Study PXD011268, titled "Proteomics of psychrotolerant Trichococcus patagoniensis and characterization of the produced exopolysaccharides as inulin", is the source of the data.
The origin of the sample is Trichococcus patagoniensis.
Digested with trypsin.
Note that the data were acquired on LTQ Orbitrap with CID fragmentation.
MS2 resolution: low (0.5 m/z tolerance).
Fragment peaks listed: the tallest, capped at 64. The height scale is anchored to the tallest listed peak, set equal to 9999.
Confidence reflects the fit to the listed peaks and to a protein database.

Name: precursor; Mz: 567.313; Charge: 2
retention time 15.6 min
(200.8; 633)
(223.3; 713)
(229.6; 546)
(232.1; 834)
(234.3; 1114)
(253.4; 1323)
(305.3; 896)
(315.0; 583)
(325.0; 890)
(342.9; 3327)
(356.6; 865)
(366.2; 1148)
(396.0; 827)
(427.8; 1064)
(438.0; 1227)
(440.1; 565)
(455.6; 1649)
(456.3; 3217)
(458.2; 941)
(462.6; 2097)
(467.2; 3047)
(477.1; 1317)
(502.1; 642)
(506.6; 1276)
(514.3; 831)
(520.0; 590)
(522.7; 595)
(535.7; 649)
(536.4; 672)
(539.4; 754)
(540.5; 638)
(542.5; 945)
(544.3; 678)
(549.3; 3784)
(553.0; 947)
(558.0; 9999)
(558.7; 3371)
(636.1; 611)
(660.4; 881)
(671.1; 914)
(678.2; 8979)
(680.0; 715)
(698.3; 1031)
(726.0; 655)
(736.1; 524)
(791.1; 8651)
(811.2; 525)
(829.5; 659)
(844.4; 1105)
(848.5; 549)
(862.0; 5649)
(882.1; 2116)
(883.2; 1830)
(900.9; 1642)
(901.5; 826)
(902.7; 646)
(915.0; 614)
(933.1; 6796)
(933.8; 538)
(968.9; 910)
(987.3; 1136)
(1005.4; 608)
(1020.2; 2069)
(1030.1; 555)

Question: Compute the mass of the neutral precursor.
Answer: It comes to 1132.611 Da, via (m/z − 1.00728) × 2.

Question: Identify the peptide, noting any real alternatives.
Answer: LSAALNTSAASK [near certain]

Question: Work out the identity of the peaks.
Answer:
b2: 200.8
a4: 315.0
b4-H2O: 325.0
b4: 342.9
y8 2+: 396.0
b5-H2O: 438.0
b5: 456.3
y10-H2O 2+: 458.2
y10 2+: 467.2
b6-NH3: 553.0
precursor-H2O 2+: 558.0
b7: 671.1
y7: 678.2
y8: 791.1
b9-H2O: 811.2
y9: 862.0
y10: 933.1
b11: 987.3
y11: 1020.2

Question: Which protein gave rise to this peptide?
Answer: Restriction endonuclease type I HsdR N-terminal domain-containing protein (C8U37_10572, A0A2T5IMY4), residues 233 to 244.

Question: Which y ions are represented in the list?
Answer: y7, y8, y9, y10 and y11.

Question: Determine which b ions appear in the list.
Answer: b2, b4, b5, b7 and b11.